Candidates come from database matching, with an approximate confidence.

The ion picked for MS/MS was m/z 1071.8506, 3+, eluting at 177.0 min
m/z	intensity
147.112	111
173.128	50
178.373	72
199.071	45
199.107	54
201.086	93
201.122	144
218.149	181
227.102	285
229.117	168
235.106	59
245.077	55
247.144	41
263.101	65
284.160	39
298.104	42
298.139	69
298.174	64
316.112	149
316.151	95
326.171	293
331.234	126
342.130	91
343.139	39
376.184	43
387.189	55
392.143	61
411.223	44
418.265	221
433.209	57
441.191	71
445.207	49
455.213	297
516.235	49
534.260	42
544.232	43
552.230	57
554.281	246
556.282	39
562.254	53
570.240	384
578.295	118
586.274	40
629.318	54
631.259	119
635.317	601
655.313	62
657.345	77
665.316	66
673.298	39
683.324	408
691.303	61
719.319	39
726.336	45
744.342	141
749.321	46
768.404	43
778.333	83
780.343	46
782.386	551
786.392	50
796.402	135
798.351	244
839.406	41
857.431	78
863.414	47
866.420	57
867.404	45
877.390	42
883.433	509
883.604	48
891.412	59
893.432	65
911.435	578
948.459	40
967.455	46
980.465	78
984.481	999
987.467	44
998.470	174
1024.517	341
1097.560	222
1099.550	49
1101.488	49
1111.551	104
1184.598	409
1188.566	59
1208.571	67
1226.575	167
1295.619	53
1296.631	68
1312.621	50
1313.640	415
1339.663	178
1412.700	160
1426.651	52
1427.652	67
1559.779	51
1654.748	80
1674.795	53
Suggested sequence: LDPEVEDILSDIAEDFVESITTFGC(+57.02)SLAK (confidence 0.99)
Chemical formula: C141H221N31O52S | Error: -0.7 ppm | Share of listed intensity explained: 77% | Bond coverage: 26 of 28 | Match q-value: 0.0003 | Observed mass: 3212.530 Da | Residues the ladder does not order: L1-D2, A13-E14
Peaks accounted for: 147.112 y1; 199.107 int PE-CO; 201.086 int AE; 201.122 a2; 218.149 y2; 227.102 int PE; 229.117 b2; 235.106 int DF-CO; 245.077 int ED; 247.144 int FV; 263.101 int DF; 298.104 int AED-H2O; 298.139 int LSD-H2O; 298.174 a3; 316.112 int AED; 316.151 int LSD; 326.171 b3; 331.234 y3; 342.130 int DPE; 376.184 int FVE; 387.189 int SDIA; 392.143 int EDF; 418.265 y4; 455.213 b4; 554.281 b5; 570.240 int PEVED; 578.295 y5; 635.317 y6; 665.316 b6-H2O; 683.324 b6; 780.343 b7-H2O; 782.386 y7; 798.351 b7; 883.433 y8; 893.432 b8-H2O; 911.435 b8; 967.455 y9-NH3; 984.481 y9; 1024.517 b9; 1097.560 y10; 1111.551 b10; 1184.598 y11; 1208.571 b11-H2O; 1226.575 b11; 1295.619 y12-H2O; 1296.631 y12-H2O iso1; 1313.640 y12; 1339.663 b12; 1412.700 y13; 1559.779 y14; 1674.795 y15

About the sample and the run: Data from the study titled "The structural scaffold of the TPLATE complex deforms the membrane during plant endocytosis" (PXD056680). The sample derives from Arabidopsis thaliana. The proteins underwent trypsin digestion.